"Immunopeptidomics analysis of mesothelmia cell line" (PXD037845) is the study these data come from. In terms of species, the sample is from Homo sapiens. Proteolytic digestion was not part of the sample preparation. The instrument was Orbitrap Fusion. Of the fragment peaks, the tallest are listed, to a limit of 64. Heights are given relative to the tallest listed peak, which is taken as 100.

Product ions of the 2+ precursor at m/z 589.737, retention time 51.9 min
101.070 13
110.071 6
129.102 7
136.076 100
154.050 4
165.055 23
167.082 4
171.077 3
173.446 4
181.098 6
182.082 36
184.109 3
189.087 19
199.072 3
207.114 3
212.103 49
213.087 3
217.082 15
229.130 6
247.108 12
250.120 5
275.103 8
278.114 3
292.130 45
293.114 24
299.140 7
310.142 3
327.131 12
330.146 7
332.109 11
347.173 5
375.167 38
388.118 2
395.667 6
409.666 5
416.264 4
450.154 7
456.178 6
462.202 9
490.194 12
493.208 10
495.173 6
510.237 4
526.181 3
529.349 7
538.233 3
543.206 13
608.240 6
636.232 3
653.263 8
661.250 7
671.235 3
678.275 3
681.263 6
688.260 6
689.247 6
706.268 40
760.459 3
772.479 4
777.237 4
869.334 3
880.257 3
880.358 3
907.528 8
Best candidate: SEDPNYYQY, probability 99%
Modified residues: none
Matched intensity: 68%
Bonds covered: 6 of 8
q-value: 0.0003
Order taken from the database: S1-E2, P4-N5
Fragment matches: 101.070 -> imm Q; 136.076 -> imm Y; 182.082 -> y(1); 184.109 -> internal PN-CO; 189.087 -> a(2); 199.072 -> b(2)-H2O; 212.103 -> internal PN; 213.087 -> internal DP; 217.082 -> b(2); 250.120 -> internal NY-CO; 278.114 -> internal NY; 292.130 -> y(2)-H2O; 293.114 -> y(2)-NH3; 310.142 -> y(2); 327.131 -> internal DPN; 332.109 -> b(3); 375.167 -> internal PNY; 456.178 -> y(3)-NH3; 490.194 -> internal DPNY; 526.181 -> b(5)-NH3; 538.233 -> internal PNYY; 543.206 -> b(5); 678.275 -> a(6); 688.260 -> b(6)-H2O; 689.247 -> b(6)-NH3; 706.268 -> b(6); 869.334 -> b(7)